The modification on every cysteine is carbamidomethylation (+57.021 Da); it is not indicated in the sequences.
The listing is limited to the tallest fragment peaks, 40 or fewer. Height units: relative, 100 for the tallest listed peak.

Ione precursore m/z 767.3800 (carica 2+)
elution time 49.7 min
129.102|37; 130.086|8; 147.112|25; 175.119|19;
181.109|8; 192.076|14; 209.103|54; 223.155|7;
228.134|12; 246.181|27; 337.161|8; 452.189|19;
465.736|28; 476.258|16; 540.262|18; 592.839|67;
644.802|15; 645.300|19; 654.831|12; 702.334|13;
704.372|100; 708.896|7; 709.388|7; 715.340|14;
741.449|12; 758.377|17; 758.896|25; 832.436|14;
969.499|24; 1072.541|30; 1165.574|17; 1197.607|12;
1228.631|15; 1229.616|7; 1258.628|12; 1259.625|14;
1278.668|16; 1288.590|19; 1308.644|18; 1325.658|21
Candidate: AHQDIHTQLQ[Deamidated]DVK
Confidence in the match: 55%
Alternative assignments: AHQDIHTQ[Deamidated]LQDVK (45%)
Positional isomers that this scan does not fully resolve.
Protein's organism: Homo sapiens
Fragment annotation (best match):
129.102  y1-H2O
130.086  y1-NH3
147.112  y1
181.109  a2
209.103  b2
246.181  y2
337.161  b3
452.189  b4
644.802  b11^2
645.300  b11^2 13C
654.831  y11-NH3^2
702.334  b6
758.377  parent-H2O^2
832.436  y7
969.499  y8
1197.607  y10
1288.590  b11
1308.644  y11-NH3
1325.658  y11

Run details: Sample source (organism): Homo sapiens. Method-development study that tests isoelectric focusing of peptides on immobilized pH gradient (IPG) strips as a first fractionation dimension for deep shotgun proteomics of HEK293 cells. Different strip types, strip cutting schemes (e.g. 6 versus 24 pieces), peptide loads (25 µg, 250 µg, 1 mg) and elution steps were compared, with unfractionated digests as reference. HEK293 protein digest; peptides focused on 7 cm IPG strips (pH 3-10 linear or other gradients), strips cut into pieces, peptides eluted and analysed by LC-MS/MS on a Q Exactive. Conditions of this sample: run type: fraction series; strain: HEK293; material: cells; dose: 250 µg peptide; fraction: 05. The protein sample was treated with trypsin for digestion. Ion dissociation was performed by HCD.